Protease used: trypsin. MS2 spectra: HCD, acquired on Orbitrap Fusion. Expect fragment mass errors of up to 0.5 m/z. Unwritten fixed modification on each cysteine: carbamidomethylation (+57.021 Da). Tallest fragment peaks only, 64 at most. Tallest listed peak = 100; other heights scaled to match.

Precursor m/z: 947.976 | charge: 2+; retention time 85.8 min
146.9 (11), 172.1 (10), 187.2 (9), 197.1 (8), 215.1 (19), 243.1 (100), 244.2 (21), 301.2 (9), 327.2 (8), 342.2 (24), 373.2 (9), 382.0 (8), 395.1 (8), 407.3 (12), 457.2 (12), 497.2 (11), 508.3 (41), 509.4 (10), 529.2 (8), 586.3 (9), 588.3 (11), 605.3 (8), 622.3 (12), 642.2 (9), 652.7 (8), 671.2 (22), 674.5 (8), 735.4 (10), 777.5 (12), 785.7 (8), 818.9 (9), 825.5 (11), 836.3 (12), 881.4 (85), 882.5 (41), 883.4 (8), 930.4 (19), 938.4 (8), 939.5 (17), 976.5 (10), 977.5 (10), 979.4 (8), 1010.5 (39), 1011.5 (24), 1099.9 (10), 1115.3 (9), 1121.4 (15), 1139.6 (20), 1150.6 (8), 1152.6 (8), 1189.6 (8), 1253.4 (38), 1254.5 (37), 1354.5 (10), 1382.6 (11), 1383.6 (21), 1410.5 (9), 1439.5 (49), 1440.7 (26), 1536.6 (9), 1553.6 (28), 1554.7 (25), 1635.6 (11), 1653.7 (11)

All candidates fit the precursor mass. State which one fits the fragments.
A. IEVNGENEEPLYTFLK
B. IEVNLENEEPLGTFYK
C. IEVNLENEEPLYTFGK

The answer is A.

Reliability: 99%
Assignments: 146.9: y1+; 215.1: a2+; 243.1: b2+; 342.2: b3+; 407.3: y3+; 508.3: y4+; 509.4: y4+ isotope; 642.2: b6+; 671.2: y5+; 777.5: y13++; 881.4: y7+; 882.5: y7+ isotope; 1010.5: y8+; 1011.5: y8+ isotope; 1139.6: y9+; 1253.4: y10+; 1254.5: y10+ isotope; 1382.6: y11+; 1439.5: y12+; 1440.7: y12+ isotope; 1536.6: y13-NH3+; 1553.6: y13+; 1554.7: y13+ isotope; 1635.6: b14+